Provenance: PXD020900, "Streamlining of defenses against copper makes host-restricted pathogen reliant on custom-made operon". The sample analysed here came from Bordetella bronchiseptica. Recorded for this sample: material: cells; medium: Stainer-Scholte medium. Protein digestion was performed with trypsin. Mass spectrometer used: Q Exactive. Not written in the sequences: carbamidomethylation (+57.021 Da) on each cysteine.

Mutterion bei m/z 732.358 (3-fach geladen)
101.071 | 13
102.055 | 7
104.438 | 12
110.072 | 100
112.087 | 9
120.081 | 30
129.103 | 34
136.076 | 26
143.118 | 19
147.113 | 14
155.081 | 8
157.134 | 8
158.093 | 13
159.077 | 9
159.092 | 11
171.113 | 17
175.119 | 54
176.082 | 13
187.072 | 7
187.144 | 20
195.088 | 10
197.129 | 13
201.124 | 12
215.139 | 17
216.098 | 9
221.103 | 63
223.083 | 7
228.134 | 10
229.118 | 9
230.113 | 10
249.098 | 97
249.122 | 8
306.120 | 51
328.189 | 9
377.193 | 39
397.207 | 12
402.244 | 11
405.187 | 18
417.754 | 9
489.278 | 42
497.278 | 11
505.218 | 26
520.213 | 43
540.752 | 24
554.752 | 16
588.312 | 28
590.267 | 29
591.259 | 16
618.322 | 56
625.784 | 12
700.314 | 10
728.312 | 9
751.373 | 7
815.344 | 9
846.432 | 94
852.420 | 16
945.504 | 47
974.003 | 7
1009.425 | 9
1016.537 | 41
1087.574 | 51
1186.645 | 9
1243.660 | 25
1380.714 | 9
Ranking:
1. (pyro)-QHGVDAHSHGVAAVLDESGAVR (prob. 0.99)
PTMs: cyclisation to pyroglutamate on the N-terminus; Calculated mass: 2194.0515 Da; Explained intensity: 77%; Backbone bonds with an ion: 17 of 21; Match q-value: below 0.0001; From protein: N-acylglucosamine 2-epimerase (L490_2929, A0ABR4RCN5); Position in protein: 320-341; Measured neutral mass: 2194.052 Da; Order taken from the database: Q1-H2, L15-D16, G19-V21
Identified fragments: immonium Q at 101.07, immonium E at 102.06, immonium H at 110.07, immonium R-NH3 at 112.09, VA-CO internal at 143.12, y1-NH3 at 158.09, DA-CO internal at 159.08, VA internal at 171.11, y1 at 175.12, DA internal at 187.07, HG internal at 195.09, LD-CO internal at 201.12, SGA internal at 216.10, a2 at 221.10, GVA internal at 228.13, LD internal at 229.12, b2 at 249.10, b3 at 306.12, VLD internal at 328.19, a4 at 377.19, y4 at 402.24, b4 at 405.19, y5 at 489.28, b10^2 at 505.22, b5 at 520.21, b11^2 at 554.75, b12^2 at 590.27, b6 at 591.26, y6 at 618.32, b13^2 at 625.78, a7 at 700.31, b7 at 728.31, b8 at 815.34, y8 at 846.43, y9 at 945.50, y20^2 at 974.00, b10 at 1009.43, y10 at 1016.54, y11 at 1087.57, y12 at 1186.65, y13 at 1243.66, y14 at 1380.71